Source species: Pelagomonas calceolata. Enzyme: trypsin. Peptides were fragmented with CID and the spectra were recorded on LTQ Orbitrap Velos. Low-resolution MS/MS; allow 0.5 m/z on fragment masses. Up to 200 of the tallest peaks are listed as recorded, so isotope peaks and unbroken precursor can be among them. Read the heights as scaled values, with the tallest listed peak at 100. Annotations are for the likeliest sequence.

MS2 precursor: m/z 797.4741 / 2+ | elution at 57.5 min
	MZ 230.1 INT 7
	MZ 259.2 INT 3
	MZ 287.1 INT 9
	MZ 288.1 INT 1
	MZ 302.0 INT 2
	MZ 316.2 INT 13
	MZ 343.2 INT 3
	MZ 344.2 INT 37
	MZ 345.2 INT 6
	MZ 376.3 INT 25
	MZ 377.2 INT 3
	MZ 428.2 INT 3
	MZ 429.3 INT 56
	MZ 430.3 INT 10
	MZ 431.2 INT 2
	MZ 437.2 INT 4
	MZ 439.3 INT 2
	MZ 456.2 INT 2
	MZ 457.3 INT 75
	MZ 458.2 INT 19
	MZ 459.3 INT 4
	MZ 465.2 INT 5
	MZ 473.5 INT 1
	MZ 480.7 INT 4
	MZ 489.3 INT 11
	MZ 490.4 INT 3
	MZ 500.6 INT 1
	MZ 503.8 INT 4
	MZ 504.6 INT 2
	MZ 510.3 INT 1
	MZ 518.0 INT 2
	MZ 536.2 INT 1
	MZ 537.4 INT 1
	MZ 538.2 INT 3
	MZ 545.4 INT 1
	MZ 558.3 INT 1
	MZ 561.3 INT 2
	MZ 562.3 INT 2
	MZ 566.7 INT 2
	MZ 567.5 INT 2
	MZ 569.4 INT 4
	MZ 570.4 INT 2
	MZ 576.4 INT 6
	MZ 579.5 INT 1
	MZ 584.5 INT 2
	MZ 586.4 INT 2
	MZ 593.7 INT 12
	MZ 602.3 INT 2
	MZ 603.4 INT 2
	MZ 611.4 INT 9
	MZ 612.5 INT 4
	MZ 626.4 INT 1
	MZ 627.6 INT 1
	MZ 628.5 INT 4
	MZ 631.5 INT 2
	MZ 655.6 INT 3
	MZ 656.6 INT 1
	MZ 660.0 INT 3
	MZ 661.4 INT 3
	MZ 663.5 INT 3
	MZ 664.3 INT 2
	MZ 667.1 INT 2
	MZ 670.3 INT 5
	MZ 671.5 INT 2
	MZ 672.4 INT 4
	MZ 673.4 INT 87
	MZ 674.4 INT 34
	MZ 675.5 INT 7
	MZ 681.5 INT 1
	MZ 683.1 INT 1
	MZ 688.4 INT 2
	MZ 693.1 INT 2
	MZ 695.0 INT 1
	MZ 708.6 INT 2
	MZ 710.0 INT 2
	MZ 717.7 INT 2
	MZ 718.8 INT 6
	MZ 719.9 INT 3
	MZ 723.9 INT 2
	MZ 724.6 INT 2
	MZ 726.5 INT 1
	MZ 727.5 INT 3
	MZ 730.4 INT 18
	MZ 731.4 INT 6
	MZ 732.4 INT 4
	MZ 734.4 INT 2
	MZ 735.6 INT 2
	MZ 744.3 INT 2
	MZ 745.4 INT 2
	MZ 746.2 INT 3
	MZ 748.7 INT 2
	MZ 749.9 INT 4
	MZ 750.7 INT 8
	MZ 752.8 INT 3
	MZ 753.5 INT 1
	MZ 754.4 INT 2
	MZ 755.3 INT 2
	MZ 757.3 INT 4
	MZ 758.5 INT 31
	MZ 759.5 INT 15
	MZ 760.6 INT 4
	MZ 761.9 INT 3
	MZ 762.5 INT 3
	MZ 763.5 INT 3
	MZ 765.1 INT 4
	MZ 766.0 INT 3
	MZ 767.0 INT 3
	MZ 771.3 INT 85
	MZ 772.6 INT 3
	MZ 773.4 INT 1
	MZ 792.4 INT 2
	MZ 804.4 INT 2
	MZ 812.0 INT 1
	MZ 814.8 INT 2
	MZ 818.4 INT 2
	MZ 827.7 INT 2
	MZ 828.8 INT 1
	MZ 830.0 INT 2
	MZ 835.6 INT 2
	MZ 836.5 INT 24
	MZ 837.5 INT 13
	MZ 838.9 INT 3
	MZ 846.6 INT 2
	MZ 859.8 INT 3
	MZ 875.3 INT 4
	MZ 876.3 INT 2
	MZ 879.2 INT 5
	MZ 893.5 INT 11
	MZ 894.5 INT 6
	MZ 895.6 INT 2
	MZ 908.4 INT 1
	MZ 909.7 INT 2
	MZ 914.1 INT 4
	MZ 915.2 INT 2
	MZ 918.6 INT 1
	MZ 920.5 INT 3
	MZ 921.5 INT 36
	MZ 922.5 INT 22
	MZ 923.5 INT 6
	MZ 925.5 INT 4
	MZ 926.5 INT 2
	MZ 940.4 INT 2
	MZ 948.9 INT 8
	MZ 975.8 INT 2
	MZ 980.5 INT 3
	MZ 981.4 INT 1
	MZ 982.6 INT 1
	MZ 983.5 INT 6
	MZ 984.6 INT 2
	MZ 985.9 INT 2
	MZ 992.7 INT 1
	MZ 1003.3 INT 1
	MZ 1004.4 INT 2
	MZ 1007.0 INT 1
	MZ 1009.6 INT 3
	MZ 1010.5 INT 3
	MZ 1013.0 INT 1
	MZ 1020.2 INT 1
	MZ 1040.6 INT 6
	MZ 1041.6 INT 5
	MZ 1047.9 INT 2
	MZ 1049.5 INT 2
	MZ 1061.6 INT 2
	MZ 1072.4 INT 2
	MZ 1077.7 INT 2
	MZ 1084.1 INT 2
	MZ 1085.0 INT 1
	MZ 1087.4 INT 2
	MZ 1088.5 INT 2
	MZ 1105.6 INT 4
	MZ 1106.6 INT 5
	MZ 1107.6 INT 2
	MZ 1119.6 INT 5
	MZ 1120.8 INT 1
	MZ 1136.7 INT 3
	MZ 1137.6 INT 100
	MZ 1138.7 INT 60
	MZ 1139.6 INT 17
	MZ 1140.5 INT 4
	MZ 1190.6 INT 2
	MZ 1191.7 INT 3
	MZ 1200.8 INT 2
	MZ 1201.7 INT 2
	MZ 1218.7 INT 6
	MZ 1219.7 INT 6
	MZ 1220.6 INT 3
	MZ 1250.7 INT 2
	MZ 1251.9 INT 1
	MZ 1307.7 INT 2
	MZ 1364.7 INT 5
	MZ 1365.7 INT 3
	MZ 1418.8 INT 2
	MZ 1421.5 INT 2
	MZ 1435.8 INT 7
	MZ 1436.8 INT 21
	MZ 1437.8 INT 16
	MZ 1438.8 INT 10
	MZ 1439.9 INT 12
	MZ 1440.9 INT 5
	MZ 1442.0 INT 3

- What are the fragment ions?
  y1+ (376.3) | y2+ (489.3) | y3+ (576.4) | y4+ (673.4) | y5+ (836.5) | y6+ (983.5) | y7+ (1040.6) | y8+ (1137.6) | y9+ (1250.7) | b1+ (287.1) | b2+ (344.2) | b3+ (457.3) | b5+ (611.4) | b6+ (758.5) | b7+ (921.5) | b9+ (1105.6) | b10+ (1218.7) | y8-H2O+ (1119.6) | a1+ (259.2) | a2+ (316.2) | a3+ (429.3) | a6+ (730.4) | a7+ (893.5) | y1+ isotope (377.2) | b3+ isotope (458.2) | y2+ isotope (490.4) | b5+ isotope (612.5) | y4+ isotope (674.4) | b6+ isotope (759.5) | y5+ isotope (837.5) | b7+ isotope (922.5) | y6+ isotope (984.6) | y7+ isotope (1041.6) | y8-H2O+ isotope (1120.8) | y8+ isotope (1138.7) | b10+ isotope (1219.7) | y9+ isotope (1251.9)

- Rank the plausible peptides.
  [TMT6plex]-GGLPGFYPSIK[TMT6plex]
P(correct): 99%
Close rivals: nothing close

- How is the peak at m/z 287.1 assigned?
  m/z 287.1, ion b1+, the first residue (G), charge 1+.